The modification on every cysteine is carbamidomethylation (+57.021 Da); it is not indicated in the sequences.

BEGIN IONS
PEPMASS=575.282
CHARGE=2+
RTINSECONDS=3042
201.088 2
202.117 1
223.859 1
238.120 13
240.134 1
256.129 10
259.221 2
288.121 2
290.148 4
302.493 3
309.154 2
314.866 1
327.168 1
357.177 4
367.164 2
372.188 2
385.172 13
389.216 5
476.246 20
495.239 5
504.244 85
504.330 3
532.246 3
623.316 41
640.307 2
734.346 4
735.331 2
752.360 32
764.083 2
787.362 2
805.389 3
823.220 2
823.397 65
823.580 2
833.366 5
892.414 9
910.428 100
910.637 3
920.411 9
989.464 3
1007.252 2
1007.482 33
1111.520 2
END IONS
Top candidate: AAPSAEFSVDR
Chance of being right: 99%
Modified residues: none | Formula: C49H76N14O18 | Theoretical neutral mass: 1148.5462 Da | Backbone bonds with an ion: 8 of 10 | Taxon: Homo sapiens | Order not shown by the fragments: D10-R11
Peak annotations: {"201.088": "internal AE", "238.120": "internal APS-H2O", "240.134": "b3", "256.129": "internal APS", "288.121": "internal SAE", "290.148": "y2", "309.154": "b4-H2O", "327.168": "b4", "372.188": "y3-NH3", "385.172": "internal PSAE", "389.216": "y3", "476.246": "y4", "495.239": "y9-H2O^2", "504.244": "y9^2", "623.316": "y5", "734.346": "y6-H2O", "735.331": "y6-NH3", "752.360": "y6", "805.389": "y7-H2O", "823.397": "y7", "892.414": "y8-H2O", "910.428": "y8", "989.464": "y9-H2O", "1007.482": "y9"}

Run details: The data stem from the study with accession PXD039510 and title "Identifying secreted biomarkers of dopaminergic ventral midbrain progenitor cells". The sample was taken from Homo sapiens. Experimental condition: method: label-free LC-MS/MS, Q Exactive HF-X. The proteins had been digested by trypsin. Note that fragmentation was by HCD.